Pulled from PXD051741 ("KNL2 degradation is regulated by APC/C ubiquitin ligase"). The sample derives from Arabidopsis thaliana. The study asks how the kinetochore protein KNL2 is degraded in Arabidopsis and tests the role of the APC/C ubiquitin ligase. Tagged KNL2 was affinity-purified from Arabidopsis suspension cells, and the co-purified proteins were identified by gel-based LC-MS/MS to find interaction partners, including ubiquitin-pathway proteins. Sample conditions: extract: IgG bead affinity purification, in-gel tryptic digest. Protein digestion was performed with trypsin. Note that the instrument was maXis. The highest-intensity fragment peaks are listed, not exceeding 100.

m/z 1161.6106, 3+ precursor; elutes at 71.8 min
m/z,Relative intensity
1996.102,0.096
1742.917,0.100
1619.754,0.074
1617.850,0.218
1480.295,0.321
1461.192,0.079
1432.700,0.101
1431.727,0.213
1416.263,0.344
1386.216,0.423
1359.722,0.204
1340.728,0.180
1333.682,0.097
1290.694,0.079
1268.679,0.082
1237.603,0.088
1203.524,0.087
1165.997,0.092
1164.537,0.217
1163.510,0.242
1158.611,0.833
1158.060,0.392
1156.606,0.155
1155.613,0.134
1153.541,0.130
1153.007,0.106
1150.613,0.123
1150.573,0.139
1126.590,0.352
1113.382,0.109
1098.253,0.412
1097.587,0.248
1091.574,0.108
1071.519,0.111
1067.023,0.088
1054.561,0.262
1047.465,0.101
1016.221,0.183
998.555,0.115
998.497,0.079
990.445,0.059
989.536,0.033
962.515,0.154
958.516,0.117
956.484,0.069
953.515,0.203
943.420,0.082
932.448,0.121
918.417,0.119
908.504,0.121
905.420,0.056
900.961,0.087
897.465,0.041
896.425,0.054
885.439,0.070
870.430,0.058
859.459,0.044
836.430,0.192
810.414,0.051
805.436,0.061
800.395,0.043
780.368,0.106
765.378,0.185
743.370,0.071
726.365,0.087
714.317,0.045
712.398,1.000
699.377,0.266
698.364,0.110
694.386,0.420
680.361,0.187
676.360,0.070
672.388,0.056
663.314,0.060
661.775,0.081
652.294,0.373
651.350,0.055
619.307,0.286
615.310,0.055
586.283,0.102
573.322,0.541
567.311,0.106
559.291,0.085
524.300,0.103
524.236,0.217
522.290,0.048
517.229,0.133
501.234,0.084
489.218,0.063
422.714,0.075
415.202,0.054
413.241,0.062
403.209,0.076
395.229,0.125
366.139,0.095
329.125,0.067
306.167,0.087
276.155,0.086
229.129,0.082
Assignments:
306.167,y(3)
524.236,y(5)
652.294,y(6)
765.378,y(7)
1431.727,y(13)
1386.216,y(26)^2
712.398,b(6)
1359.722,b(25)^2
1416.263,b(26)^2
1480.295,b(27)^2
694.386,b(6)-H2O
1155.613,precursor-H2O^3
395.229,internal LPPS
Leading candidate: QLQQTLPPSALASTWSTLKPEQQLALQSMLSS (toss-up, 60%)